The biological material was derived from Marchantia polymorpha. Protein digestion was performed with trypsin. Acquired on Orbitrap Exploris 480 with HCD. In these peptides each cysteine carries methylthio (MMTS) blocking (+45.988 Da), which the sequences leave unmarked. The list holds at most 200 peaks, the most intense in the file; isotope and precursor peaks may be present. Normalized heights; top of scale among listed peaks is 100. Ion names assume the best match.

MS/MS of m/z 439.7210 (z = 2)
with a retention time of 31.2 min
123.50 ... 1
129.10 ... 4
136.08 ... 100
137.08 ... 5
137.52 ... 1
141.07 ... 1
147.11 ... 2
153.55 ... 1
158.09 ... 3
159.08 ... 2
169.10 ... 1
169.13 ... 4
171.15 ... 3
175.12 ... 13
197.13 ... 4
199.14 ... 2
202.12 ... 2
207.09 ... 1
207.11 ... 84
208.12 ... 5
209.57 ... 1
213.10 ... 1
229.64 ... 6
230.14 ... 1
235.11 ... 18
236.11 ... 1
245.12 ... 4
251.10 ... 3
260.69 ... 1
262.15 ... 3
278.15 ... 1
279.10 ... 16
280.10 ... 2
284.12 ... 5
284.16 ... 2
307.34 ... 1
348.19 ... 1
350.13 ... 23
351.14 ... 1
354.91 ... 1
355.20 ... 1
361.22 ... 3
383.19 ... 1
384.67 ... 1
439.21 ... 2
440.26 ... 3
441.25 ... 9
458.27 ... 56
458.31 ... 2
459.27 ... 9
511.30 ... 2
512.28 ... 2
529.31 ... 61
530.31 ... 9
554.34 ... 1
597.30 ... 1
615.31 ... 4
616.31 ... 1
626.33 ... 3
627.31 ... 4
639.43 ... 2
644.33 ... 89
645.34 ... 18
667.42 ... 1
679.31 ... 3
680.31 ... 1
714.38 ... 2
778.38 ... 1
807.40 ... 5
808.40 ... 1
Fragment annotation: y1 (175.12), y2 (262.15), y3 (361.22), y4 (458.27), y4^2 (229.64), y5 (529.31), y6 (644.33), y7 (807.40), b2 (235.11), b3 (350.13), y1-NH3 (158.09), y2-NH3 (245.12), y4-H2O (440.26), y5-H2O (511.30), y5-NH3 (512.28), y6-H2O (626.33), y6-NH3 (627.31), a2 (207.11), int(AP) (169.10), int(PV-CO) (169.13), int(PV) (197.13), int(YD-CO) (251.10), int(YD) (279.10), int(DAP) (284.12), int(PVS) (284.16), int(APVS) (355.20), int(DAPV) (383.19), imm Y (136.08), imm Y isotope (137.08), a2 isotope (208.12), y4^2 isotope (230.14), b2 isotope (236.11), int(YD) isotope (280.10), b3 isotope (351.14), y4 isotope (459.27), y5 isotope (530.31), y6 isotope (645.34), y7 isotope (808.40)
Matches:
- AYDAPVSR	near certain, 99%
Molecular formula: C38H59N11O13 | Error: -2.2 ppm | Share of listed intensity explained: 91% | Backbone bonds with an ion: 7 of 7 | Observed mass: 877.427 Da